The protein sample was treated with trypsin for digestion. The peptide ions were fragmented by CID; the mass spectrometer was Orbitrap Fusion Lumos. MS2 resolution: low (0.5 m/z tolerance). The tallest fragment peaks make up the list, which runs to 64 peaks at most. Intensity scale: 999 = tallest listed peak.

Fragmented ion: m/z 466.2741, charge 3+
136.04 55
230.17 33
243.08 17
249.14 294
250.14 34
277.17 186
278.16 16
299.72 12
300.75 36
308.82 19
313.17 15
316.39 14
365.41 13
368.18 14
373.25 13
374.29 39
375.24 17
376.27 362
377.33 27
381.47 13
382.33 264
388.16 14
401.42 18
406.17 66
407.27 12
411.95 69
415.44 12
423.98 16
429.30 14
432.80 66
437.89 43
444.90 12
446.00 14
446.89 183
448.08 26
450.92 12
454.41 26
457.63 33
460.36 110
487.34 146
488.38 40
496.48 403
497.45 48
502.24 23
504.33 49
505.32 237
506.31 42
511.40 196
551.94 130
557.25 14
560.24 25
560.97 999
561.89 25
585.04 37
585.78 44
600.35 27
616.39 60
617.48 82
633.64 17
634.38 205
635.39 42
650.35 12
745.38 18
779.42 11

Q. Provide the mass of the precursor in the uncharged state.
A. Using (m/z − 1.00728) × 3, the mass is 1395.800 Da.

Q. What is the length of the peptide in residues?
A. Length: 7 residues.

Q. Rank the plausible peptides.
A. YLEK[TMT6plex]EEK[TMT6plex]
P(correct): 0.99

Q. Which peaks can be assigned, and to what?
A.
ion	m/z
y1	376.27
y2	505.32
y3	634.38
y4^2+	496.48
y5^2+	560.97
y6^2+	617.48
b2	277.17
b3	406.17
b4^2+	382.33
b5^2+	446.89
b6^2+	511.40
y3-H2O	616.39
y5-H2O^2+	551.94
b6-H2O^2+	502.24
a2	249.14
y2-H2O or y4-H2O^2+	487.34
precursor-H2O^3+	460.36
y1 iso1	377.33
b3 iso1	407.27
y2 iso1	506.31
y3 iso1	635.39